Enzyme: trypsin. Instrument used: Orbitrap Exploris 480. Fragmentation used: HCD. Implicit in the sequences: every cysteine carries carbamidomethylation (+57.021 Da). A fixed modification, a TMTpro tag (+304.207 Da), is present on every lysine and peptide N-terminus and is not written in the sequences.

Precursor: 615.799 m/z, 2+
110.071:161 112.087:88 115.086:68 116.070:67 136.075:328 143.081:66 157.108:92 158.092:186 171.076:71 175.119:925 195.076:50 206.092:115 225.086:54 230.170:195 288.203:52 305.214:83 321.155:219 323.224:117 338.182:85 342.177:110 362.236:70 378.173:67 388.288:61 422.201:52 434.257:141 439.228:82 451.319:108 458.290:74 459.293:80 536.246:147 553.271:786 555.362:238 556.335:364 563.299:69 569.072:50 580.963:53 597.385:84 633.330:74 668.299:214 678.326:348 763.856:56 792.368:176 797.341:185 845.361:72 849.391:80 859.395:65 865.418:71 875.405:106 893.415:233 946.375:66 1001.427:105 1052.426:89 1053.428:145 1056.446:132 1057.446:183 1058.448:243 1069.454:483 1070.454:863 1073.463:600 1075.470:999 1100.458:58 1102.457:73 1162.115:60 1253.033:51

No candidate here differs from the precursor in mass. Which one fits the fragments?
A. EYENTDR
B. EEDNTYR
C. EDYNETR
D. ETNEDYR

Best fit: B

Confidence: 0.99
Explained peaks: 175.119 = y1; 553.271 = y4; 678.326 = b3; 136.075 = imm Y; 893.415 = b5; 321.155 = y2-NH3; 668.299 = y5; 158.092 = y1-NH3; 797.341 = y6; 792.368 = b4; 536.246 = y4-NH3; 434.257 = b1; 875.405 = b5-H2O; 157.108 = y1-H2O; 112.087 = imm R-NH3; 338.182 = y2; 305.214 = cleaved tag; 439.228 = y3; 865.418 = a5; 563.299 = b2; 422.201 = y3-NH3